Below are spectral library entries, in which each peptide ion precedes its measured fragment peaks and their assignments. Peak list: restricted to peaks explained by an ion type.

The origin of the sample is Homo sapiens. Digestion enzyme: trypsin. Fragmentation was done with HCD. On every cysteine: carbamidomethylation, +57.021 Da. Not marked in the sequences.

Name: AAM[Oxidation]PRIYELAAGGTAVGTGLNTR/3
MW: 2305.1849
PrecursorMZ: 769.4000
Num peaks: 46
136.076 6 immonium Y
141.066 2 int. GT-H2O
143.081 2 b2
143.118 2 int. AV-CO
159.076 3 int. GT
171.112 2 int. AV
175.119 7 y1
198.087 8 int. NT-H2O
216.096 2 int. NT
259.140 2 y2-NH3
276.166 5 y2
290.117 2 b3
390.210 10 y3
400.222 4 y8-H2O 2+
474.733 6 b8 2+
503.294 10 y4
531.274 23 b9 2+
560.315 32 y5
566.794 14 b10 2+
602.311 3 b11 2+
630.820 3 b12 2+
656.350 5 b6
659.345 13 int. PRIYE
661.361 24 y6
700.371 12 y7-H2O
701.362 9 y7-NH3
718.382 100 y7
772.434 6 int. PRIYEL
799.439 6 y8-H2O
817.451 45 y8
884.462 7 b8-CH4SO
888.491 15 y9
948.457 28 b8
989.532 2 y10
997.540 3 b9-CH4SO
1028.543 5 y11-H2O
1046.552 5 y11
1061.542 13 b9
1068.575 6 b10-CH4SO
1085.571 16 y12-H2O
1103.573 6 y12
1132.578 14 b10
1156.609 3 y13-H2O
1174.621 2 y13
1203.614 9 b11
1260.647 5 b12
Conf.: very strong